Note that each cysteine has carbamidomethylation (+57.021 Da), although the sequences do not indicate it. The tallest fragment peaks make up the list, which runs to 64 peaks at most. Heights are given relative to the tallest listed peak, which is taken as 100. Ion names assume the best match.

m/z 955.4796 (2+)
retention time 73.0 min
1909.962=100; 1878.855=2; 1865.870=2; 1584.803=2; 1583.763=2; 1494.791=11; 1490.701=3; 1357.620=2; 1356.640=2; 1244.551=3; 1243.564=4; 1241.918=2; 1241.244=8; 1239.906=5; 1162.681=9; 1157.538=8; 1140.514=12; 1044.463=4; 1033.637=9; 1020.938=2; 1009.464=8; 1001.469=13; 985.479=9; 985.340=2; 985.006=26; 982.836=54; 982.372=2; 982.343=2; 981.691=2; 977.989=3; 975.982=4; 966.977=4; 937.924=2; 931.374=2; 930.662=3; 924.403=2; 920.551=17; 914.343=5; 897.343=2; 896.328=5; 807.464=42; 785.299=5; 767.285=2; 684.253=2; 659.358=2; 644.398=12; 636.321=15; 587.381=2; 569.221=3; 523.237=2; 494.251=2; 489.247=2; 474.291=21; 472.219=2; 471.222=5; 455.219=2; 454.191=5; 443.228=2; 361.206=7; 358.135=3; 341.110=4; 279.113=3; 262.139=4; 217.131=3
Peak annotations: 1009.464 b9-NH3 | 1243.564 y10 | 1356.640 y11 | 1583.763 y13 | 1909.962 precursor
Putative peptide: NVINLIDEDNFVDYVK
Certainty: tentative
Runners-up: none found

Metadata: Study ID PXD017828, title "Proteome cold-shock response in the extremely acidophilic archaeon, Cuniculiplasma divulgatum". organism=Cuniculiplasma divulgatum. The sample: strain: S5 (JCM 30642T); material: cells; medium: modified DSMZ medium 88. enzyme=trypsin.